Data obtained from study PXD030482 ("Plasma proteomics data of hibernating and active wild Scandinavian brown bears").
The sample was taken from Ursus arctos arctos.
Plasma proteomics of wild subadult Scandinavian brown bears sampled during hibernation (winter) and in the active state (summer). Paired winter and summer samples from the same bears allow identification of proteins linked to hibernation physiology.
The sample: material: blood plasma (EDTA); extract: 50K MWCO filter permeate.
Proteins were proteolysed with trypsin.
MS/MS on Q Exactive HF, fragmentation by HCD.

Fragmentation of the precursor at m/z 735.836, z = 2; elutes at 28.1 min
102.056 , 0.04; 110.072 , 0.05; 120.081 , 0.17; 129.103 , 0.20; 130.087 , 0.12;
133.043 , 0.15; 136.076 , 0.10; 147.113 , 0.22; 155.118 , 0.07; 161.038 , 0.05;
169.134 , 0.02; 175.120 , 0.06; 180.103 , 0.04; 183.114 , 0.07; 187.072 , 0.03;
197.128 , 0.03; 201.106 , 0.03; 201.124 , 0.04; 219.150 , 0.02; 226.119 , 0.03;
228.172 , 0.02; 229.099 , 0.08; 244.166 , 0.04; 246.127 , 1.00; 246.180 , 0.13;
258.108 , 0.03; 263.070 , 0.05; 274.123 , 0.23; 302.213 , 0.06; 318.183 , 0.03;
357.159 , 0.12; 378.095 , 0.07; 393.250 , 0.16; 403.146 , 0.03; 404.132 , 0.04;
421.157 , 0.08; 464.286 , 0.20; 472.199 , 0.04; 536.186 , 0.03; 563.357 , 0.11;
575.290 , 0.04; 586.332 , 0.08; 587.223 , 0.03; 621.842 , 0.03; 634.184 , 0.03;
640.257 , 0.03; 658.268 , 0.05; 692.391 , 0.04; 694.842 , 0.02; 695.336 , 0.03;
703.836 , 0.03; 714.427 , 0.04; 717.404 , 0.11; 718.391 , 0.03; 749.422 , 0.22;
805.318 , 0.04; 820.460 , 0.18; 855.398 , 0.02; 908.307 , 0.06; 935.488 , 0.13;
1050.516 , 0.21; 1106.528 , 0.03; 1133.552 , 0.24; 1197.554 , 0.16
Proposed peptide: C[Carbamidomethyl]LM[Oxidation]DDAGEVAFVK
Reliability: 99%
Next best: none in contention
Formula: C62H99N15O22S2
Bonds covered: 11 of 12
Precursor neutral mass: 1469.657 Da
Peak labels: a2 at 246.127 | y11-CH4SO at 1133.552 | b2 at 274.123 | y7 at 749.422 | y1 at 147.113 | y10 at 1050.516 | y4 at 464.286 | y1-H2O at 129.103 | y8 at 820.460 | immonium F at 120.081 | y11 at 1197.554 | y3 at 393.250 | a1 at 133.043 | y2 at 246.180 | y9 at 935.488 | b3-CH4SO at 357.159 | y1-NH3 at 130.087 | y5 at 563.357 | b3 at 421.157 | internal M[Oxidation]DD at 378.095 | b8 at 908.307 | internal M[Oxidation]D at 263.070 | y6 at 692.391 | immonium E at 102.056 | b4 at 536.186 | parent-CH4SO++ at 703.836 | internal DA at 187.072 | b3-H2O at 403.146 | internal VAF at 318.183 | internal AGE at 258.108 | y2-H2O at 228.172